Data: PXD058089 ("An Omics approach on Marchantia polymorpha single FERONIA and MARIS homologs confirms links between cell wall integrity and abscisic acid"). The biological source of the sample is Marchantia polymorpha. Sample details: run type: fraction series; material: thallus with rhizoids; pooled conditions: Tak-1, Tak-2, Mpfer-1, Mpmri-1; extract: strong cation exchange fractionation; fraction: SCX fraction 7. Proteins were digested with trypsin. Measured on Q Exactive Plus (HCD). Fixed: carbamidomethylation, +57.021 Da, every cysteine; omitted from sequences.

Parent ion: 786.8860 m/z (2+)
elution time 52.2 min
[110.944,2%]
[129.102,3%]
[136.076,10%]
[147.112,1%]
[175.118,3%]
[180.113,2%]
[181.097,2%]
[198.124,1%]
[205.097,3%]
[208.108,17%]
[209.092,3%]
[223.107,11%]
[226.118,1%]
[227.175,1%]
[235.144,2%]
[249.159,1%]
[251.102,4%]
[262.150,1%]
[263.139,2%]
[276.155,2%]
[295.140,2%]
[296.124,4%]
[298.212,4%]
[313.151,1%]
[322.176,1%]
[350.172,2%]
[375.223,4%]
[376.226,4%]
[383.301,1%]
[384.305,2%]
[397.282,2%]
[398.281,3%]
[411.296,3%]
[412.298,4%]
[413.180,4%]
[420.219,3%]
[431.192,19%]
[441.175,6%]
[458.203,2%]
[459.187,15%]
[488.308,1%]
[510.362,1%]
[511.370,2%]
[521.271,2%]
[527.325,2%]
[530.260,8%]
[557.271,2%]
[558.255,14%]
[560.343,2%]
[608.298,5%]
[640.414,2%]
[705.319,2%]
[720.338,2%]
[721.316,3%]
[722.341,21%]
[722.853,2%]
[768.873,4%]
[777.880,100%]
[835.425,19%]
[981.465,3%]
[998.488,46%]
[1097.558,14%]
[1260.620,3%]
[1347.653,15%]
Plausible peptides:
1) QPSYVYINSTGTSR (prob. 99%)
Elemental formula: C68H105N19O24
Calculated mass: 1571.7580 Da
Mass error: -0.3 ppm
Share of listed intensity explained: 78%
Backbone bonds with an ion: 12 of 13
From protein: ATP-dependent Clp protease proteolytic subunit (AXG93_1433s1320, A0A176WA01)
Organism: Marchantia polymorpha
Stretches of unproven order: G11-T12
Ion assignments:
m/z 136.076: imm(Y)
m/z 175.118: y(1)
m/z 198.124: a(2)
m/z 208.108: b(2)-H2O
m/z 209.092: b(2)-NH3
m/z 223.107: internal SY-CO
m/z 226.118: b(2)
m/z 235.144: internal YV-CO
m/z 251.102: internal SY
m/z 262.150: y(2)
m/z 263.139: internal YV
m/z 295.140: b(3)-H2O
m/z 296.124: b(3)-NH3
m/z 313.151: b(3)
m/z 350.172: internal SYV
m/z 420.219: y(4)
m/z 458.203: b(4)-H2O
m/z 459.187: b(4)-NH3
m/z 521.271: y(5)
m/z 557.271: b(5)-H2O
m/z 558.255: b(5)-NH3
m/z 608.298: y(6)
m/z 705.319: y(7)-NH3
m/z 720.338: b(6)-H2O
m/z 721.316: b(6)-NH3
m/z 722.341: y(7)
m/z 722.853: y(13)(2+)
m/z 777.880: precursor-H2O(2+)
m/z 835.425: y(8)
m/z 981.465: y(9)-NH3
m/z 998.488: y(9)
m/z 1097.558: y(10)
m/z 1260.620: y(11)
m/z 1347.653: y(12)